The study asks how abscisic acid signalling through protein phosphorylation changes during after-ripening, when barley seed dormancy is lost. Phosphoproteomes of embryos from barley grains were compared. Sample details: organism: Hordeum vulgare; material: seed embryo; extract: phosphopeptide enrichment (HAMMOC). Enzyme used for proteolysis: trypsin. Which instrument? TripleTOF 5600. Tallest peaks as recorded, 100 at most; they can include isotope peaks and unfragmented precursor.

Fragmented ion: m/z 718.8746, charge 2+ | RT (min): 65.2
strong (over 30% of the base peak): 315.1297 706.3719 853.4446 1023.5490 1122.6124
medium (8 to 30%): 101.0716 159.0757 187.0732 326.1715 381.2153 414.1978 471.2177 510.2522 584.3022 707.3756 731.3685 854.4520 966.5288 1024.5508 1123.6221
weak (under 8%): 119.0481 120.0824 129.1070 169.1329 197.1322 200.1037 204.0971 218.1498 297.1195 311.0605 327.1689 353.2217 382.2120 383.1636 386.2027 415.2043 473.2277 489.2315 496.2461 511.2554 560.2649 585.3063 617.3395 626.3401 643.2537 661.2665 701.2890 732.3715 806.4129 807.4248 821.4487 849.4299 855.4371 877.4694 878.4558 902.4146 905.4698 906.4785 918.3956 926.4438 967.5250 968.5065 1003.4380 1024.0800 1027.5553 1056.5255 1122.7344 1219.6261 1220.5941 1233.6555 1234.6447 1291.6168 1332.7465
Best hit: DAQVGLFPVEYAK
Chance of being right: 0.99
Modifications: none; Error: -0.1 ppm; Bond coverage: 9 of 12; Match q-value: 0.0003; Stretches of unproven order: D1-A2, P8-V9, A12-K13
Peaks accounted for:
101.0716,imm. Q
120.0824,imm. F
159.0757,a(2)
187.0732,b(2)
200.1037,int. AQ
218.1498,y(2)
297.1195,b(3)-H2O
315.1297,b(3)
326.1715,int. PVE
381.2153,y(3)
386.2027,a(4)
414.1978,b(4)
415.2043,b(4) iso1
471.2177,b(5)
489.2315,int. PVEY
510.2522,y(4)
511.2554,y(4) iso1
584.3022,b(6)
585.3063,b(6) iso1
706.3719,y(6)
707.3756,y(6) iso1
731.3685,b(7)
732.3715,b(7) iso1
853.4446,y(7)
854.4520,y(7) iso1
966.5288,y(8)
967.5250,y(8) iso1
1023.5490,y(9)
1024.5508,y(9) iso1
1056.5255,b(10)
1122.6124,y(10)
1123.6221,y(10) iso1
1233.6555,y(11)-NH3